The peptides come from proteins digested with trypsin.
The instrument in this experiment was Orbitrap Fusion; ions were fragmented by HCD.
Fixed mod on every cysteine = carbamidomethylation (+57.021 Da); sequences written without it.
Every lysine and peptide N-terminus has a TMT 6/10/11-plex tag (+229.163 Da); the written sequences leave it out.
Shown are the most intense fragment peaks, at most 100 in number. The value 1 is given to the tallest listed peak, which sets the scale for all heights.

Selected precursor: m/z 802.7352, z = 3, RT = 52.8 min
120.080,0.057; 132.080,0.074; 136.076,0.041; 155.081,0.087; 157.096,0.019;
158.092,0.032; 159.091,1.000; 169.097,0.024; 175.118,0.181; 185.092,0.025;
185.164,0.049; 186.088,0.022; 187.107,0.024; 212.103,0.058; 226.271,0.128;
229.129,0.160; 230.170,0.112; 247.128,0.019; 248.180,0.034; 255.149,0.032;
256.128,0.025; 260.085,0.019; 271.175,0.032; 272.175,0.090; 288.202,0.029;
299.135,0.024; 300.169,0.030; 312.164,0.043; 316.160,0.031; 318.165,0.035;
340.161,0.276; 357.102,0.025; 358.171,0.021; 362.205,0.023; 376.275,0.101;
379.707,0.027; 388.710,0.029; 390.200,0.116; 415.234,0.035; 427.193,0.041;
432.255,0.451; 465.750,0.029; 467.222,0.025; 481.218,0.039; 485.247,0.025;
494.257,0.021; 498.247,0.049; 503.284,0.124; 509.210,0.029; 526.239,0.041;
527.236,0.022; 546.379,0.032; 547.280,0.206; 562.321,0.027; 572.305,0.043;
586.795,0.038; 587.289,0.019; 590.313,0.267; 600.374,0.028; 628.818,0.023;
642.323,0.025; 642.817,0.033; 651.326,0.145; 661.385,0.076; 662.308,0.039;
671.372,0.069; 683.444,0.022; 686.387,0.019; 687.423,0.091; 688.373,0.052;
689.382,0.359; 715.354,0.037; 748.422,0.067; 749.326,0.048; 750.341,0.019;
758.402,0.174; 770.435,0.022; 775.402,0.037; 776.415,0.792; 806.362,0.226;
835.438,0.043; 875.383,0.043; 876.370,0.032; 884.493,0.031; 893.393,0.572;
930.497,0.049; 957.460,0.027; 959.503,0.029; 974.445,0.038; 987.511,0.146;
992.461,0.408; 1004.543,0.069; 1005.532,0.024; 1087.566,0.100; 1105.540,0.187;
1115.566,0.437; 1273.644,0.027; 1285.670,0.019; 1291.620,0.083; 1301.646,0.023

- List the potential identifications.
  CLSVSPGGQWLVSGSDDGSLR
Match confidence: high, 99%

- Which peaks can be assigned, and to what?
  imm. W (159.09); b5 (776.42); y9 (893.39); y4 (432.26); b9 (1115.57); y10 (992.46); b4 (689.38); PGGQ internal (340.16); b3 (590.31); y8 (806.36); y5 (547.28); y11 (1105.54); y1 (175.12); b5-H2O (758.40); b8 (987.51); b2 (503.28); b1 (390.20); tag ion (230.17); a9 (1087.57); WL-CO internal (272.18); PG internal (155.08); y12 (1291.62); a4 (661.39); b4-H2O (671.37); a5 (748.42); PGG internal (212.10); b7 (930.50); b3-H2O (572.31); y9-H2O (875.38); PGGQW internal (526.24); y6 (662.31); y10-H2O (974.45); y9-NH3 (876.37); y1-NH3 (158.09); y2-NH3 (271.18); WL internal (300.17); y2 (288.20); a10 (1273.64); a3 (562.32); GQWL internal (485.25); SP internal (185.09); SV-H2O internal (169.10); SPGG internal (299.14); SV internal (187.11); b10 (1301.65); a1 (362.21); GQ internal (186.09); GSD internal (260.09); SP-CO internal (157.10)

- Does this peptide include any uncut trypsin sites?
  Zero missed sites.

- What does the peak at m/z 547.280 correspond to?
  That peak, m/z 547.280, is y5: the last 5 residues (DGSLR), charge 1+.

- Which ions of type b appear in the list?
  b1, b2, b3, b4, b5, b7, b8, b9 and b10.

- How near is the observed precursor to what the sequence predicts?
  The error is -0.4 ppm, given a calculated m/z of 802.7355.